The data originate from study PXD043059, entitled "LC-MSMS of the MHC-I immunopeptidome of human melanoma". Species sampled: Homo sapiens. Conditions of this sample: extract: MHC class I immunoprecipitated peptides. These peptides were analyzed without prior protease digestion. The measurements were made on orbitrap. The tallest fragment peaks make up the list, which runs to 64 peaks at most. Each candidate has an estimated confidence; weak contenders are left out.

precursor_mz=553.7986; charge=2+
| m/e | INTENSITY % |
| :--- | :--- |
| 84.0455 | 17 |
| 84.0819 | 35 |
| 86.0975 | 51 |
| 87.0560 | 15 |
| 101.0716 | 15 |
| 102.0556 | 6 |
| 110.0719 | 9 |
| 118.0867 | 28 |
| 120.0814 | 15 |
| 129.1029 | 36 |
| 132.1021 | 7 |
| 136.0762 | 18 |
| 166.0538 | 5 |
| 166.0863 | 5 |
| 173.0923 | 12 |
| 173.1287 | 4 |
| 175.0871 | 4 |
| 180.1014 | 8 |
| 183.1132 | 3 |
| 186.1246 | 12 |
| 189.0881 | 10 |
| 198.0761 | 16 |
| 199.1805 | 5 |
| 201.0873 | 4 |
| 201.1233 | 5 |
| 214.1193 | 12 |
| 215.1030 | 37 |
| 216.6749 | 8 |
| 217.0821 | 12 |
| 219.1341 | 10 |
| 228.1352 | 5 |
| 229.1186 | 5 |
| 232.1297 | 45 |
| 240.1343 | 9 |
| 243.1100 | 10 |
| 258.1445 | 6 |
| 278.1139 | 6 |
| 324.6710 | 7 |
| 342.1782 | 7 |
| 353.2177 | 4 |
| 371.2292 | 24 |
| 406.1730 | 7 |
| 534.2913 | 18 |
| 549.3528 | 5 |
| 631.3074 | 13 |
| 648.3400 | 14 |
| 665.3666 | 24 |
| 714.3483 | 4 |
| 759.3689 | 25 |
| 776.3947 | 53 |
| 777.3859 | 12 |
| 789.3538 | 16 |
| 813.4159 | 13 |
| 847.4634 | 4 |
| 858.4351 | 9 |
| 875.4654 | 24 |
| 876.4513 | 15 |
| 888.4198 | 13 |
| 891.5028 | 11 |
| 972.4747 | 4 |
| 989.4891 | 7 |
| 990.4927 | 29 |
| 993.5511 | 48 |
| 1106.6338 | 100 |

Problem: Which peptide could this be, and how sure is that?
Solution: KEIYNQVNV
Certainty: 99%

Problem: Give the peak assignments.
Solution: y1 118.0867, y2 232.1297, b2 258.1445, b3 371.2292, b4 534.2913, b5 648.3400, b5 2+ 324.6710, b6 776.3947, b7 875.4654, y2-H2O 214.1193, y2-NH3 215.1030, b2-H2O 240.1343, b3-H2O 353.2177, b5-NH3 631.3074, b6-NH3 759.3689, b7-NH3 858.4351, b8-NH3 972.4747, a7 847.4634, int(NQV) 342.1782, int(YNQ) 406.1730, immonium E-H2O 84.0455, immonium K-NH3 84.0819, immonium L/I 86.0975, immonium N 87.0560, immonium Q 101.0716, immonium E 102.0556, immonium Y 136.0762

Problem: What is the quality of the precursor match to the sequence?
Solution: Theoretical m/z 553.7957; mass error +5.3 ppm.

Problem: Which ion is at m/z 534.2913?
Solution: The signal at m/z 534.2913 is annotated b4: the first 4 residues (KEIY), charge 1+.

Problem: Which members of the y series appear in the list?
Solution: y1 and y2.